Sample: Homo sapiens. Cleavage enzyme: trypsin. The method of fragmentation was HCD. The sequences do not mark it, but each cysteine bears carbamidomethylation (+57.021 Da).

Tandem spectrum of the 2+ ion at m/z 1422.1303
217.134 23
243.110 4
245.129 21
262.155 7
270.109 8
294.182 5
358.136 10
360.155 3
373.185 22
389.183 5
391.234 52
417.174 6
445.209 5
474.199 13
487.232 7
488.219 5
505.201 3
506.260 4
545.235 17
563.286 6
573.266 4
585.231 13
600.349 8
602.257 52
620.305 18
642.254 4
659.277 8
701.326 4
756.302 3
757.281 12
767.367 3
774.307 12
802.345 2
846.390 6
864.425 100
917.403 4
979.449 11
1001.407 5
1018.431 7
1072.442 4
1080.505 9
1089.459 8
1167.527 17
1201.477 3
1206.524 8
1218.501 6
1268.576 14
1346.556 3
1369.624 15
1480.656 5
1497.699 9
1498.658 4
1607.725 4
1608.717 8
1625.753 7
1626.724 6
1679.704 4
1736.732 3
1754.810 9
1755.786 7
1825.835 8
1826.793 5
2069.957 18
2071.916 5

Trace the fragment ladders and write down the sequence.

Given a precursor m/z of 1422.1303 and a charge of 2+, the neutral mass equals 2842.246 Da.

y series (read from the C-terminus; start 19.018, water plus a proton):
y2 294.182: +275.164 = a mass that would fit F + K
y3 391.234: +97.052 = P
y4 506.260: +115.026 = D
y5 563.286: +57.026 = G
y6 620.305: +57.019 = G
y7 767.367: +147.062 = F
y8 864.425: +97.058 = P
y9 979.449: +115.024 = D
y10 1080.505: +101.056 = T
y11 1167.527: +87.022 = S
y12 1268.576: +101.049 = T
y13 1369.624: +101.048 = T
y14 1497.699: +128.075 = Q
y15 1625.753: +128.054 = Q
y16 1754.810: +129.057 = E
y17 1825.835: +71.025 = A
y19 2069.957: +244.122 = a mass that would fit F + P, or L/I + M
What is left from the last y ion to MH+: 773.30 = residues left unassigned

Series: b; read from: N-terminus; start: a proton (1.007):
b 270.109: +269.102 = residues left unassigned
b 417.174: +147.065 = F
b 545.235: +128.061 = Q
b 659.277: +114.042 = N
b 774.307: +115.030 = D
b 1018.431: +244.124 = a mass that would fit F + P, or L/I + M
b 1089.459: +71.028 = A
b 1218.501: +129.042 = E
b 1346.556: +128.055 = Q

Reading, N- to C-terminus: {269.102}FQND{244.124}AEQQTTSTDPFGGDP{275.164} (unresolved stretches are given as masses).

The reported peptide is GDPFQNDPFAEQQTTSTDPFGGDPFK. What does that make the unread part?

GDP accounts for the 269.102 gap (calc. 269.101).
PF accounts for the 244.124 gap (calc. 244.121).
FK accounts for the 275.164 gap (calc. 275.163).
Calculated mass 2842.236 Da; observed 2842.246 Da.

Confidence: high
Fragment ions: 864.425 = y8, 602.257 = internal PFQND, 391.234 = y3, 217.134 = internal PF-CO, 373.185 = internal PFQ, 245.129 = internal PF, 2069.957 = y19, 620.305 = y6, 545.235 = b5, 1167.527 = y11, 1369.624 = y13, 1268.576 = y12, 474.199 = internal NDPF, 774.307 = b7, 757.281 = b7-NH3, 979.449 = y9, 358.136 = internal QND, 1497.699 = y14, 1754.810 = y16, 1080.505 = y10, 1089.459 = b10, 1608.717 = y15-NH3, 659.277 = b6, 270.109 = b3, 1825.835 = y17, 487.232 = internal PFQN, 1625.753 = y15, 1018.431 = b9, 417.174 = b4, 563.286 = y5, 1218.501 = b11, 1001.407 = b9-NH3, 294.182 = y2, 389.183 = a4, 1480.656 = y14-NH3, 445.209 = internal PFAE, 243.110 = internal QN, 642.254 = b6-NH3, 1072.442 = b10-NH3, 1607.725 = y15-H2O, 506.260 = y4, 573.266 = internal PFAEQ, 701.326 = internal PFAEQQ, 1201.477 = b11-NH3, 767.367 = y7, 1346.556 = b12, 505.201 = internal FQND, 756.302 = b7-H2O, 360.155 = internal DPF